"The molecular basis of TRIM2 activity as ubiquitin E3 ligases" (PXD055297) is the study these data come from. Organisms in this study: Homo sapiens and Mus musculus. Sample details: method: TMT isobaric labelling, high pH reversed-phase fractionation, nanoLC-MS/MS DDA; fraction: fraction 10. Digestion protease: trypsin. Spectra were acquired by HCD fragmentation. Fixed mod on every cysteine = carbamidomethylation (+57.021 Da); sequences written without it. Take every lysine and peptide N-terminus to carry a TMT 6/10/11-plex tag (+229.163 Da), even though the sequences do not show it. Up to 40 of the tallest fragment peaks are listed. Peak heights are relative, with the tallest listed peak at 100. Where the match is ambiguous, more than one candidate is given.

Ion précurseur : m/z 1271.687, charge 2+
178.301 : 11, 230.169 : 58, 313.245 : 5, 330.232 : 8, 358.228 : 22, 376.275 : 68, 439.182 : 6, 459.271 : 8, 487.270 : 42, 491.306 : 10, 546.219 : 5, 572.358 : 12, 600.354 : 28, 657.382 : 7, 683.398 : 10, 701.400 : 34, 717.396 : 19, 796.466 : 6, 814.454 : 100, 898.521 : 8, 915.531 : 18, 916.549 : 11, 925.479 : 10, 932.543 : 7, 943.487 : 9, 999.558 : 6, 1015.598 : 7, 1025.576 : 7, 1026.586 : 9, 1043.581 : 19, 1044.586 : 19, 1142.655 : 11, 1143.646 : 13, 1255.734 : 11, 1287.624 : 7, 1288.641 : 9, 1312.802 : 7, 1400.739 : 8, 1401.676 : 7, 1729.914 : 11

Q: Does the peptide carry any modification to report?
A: Negative.

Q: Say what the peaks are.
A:
m/z 230.169: cleaved tag
m/z 330.232: a1
m/z 358.228: b1
m/z 376.275: y1
m/z 439.182: internal PPED
m/z 459.271: a2
m/z 487.270: b2
m/z 491.306: y2
m/z 572.358: a3
m/z 600.354: b3
m/z 701.400: b4
m/z 717.396: y4
m/z 814.454: y5
m/z 915.531: b6
m/z 925.479: y6-H2O
m/z 943.487: y6
m/z 1015.598: a7
m/z 1025.576: b7-H2O
m/z 1043.581: b7
m/z 1044.586: b7 13C
m/z 1142.655: b8
m/z 1255.734: b9
m/z 1287.624: y10

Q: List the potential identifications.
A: QELTLTQVLGSAEEPPEDK
ID confidence: high

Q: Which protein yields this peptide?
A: DNA repair endonuclease XPF (Ercc4, Q9QZD4, Mus musculus), residues 491 to 509.